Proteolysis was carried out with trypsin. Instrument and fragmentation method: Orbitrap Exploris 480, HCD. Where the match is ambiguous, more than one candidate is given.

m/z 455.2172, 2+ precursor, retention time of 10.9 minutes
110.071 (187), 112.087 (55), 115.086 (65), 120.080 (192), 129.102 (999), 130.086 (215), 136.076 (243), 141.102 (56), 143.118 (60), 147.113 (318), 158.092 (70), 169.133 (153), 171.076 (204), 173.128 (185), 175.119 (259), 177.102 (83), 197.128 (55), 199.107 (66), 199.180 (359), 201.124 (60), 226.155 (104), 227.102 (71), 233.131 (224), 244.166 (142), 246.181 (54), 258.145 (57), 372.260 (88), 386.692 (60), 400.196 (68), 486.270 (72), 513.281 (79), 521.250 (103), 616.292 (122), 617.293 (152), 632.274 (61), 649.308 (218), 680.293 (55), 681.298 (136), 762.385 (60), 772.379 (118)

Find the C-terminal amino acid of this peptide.
Residue: arginine (R).

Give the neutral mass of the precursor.
First m/z − 1.00728, then × 2: 908.420 Da.

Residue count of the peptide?
7 residues.

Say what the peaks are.
| m/z | ion |
|---|---|
| 175.119 | y1+ |
| 233.131 | a2+ |
| 649.308 | y5+ |
| 521.250 | y4+ |
| 158.092 | y1-NH3+ |
| 632.274 | y5-NH3+ |
| 762.385 | y6+ |
| 197.128 | b2-CH4SO+ |
| 112.087 | imm(R-NH3) |

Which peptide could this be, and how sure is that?
1) M(ox)IQMQSR (secure)

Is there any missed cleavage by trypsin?
The peptide contains none.

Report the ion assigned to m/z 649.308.
The identity of the m/z 649.308 peak is y5+: the last 5 residues (QMQSR), charge 1+.

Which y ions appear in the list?
y1, y4, y5 and y6.